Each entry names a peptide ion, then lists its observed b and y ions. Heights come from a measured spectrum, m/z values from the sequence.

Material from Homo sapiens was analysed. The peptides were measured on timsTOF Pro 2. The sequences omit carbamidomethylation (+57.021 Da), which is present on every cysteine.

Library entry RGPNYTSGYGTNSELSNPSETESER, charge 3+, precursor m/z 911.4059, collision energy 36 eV
m=678.302 i=100 b13++
m=689.337 i=44 b6
m=742.824 i=96 b14++
m=776.369 i=36 b7
m=799.366 i=79 b15++
m=833.390 i=9 b8
m=842.882 i=70 b16++
m=934.411 i=35 y8
m=996.453 i=47 b9
m=1048.454 i=42 y9
m=1056.467 i=71 b20++
m=1135.486 i=62 y10
m=1215.028 i=48 b23++
m=1248.570 i=54 y11
m=1355.597 i=22 b13

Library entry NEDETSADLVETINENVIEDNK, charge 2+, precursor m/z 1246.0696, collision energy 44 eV
m=376.183 i=100 y3
m=505.225 i=53 y4
m=618.309 i=29 y5
m=717.378 i=30 y6
m=747.279 i=72 b7
m=831.421 i=33 y7
m=1074.459 i=51 b10
m=1074.506 i=57 y9
m=1187.590 i=49 y10
m=1417.633 i=89 b13
m=1531.676 i=53 b14
m=1629.833 i=72 y14
m=1660.718 i=29 b15

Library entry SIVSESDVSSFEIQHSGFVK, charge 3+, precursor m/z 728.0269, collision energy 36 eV
m=300.192 i=49 b3
m=387.224 i=51 b4
m=393.250 i=50 y3
m=450.271 i=75 y4
m=458.256 i=65 y8++
m=537.303 i=52 y5
m=639.828 i=74 y11++
m=674.362 i=41 y6
m=683.344 i=17 y12++
m=732.878 i=77 y13++
m=802.421 i=88 y7
m=833.907 i=93 y15++
m=898.429 i=35 y16++
m=915.505 i=43 y8
m=941.945 i=90 y17++
m=991.458 i=100 b10
m=991.479 i=48 y18++
m=1044.547 i=48 y9
m=1138.526 i=34 b11
m=1191.616 i=65 y10
m=1278.648 i=68 y11
m=1365.680 i=56 y12
m=1666.807 i=42 y15